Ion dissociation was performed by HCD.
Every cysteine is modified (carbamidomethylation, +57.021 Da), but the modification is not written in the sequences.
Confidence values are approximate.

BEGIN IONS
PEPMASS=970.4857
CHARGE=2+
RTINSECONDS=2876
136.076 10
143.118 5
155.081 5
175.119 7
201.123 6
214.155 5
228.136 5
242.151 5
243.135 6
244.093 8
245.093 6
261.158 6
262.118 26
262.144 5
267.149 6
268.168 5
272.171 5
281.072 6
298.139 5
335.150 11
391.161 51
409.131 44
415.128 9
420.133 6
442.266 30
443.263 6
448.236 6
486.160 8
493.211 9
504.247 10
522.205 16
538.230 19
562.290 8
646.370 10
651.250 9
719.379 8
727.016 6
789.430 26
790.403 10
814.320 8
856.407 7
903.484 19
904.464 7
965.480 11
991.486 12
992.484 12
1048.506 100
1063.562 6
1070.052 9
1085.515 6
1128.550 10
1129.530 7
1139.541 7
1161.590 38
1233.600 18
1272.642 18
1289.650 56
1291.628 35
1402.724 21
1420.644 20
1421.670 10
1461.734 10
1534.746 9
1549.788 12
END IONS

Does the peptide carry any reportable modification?
None.

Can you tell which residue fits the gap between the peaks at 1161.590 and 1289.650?
Here the gap is 128.060, a match for glutamine (Q) with its residue mass of 128.059.

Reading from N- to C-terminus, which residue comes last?
That is arginine (R).

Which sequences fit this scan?
FNEFIQLGSDVELICR
ID confidence: confident

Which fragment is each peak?
ion	m/z
y1	175.12
internal-IQ-28	214.16
internal-IQ	242.15
internal-EL	243.14
internal-NE	244.09
b2-17	245.09
internal-FI	261.16
b2	262.12
y2	335.15
b3	391.16
y3	448.24
internal-NEFI	504.25
b4	538.23
y6	789.43
y7	904.46
y8	991.49
y8 isotope	992.48
y9	1048.51
y10	1161.59
y11-17	1272.64
y11	1289.65
y12	1402.72
y13	1549.79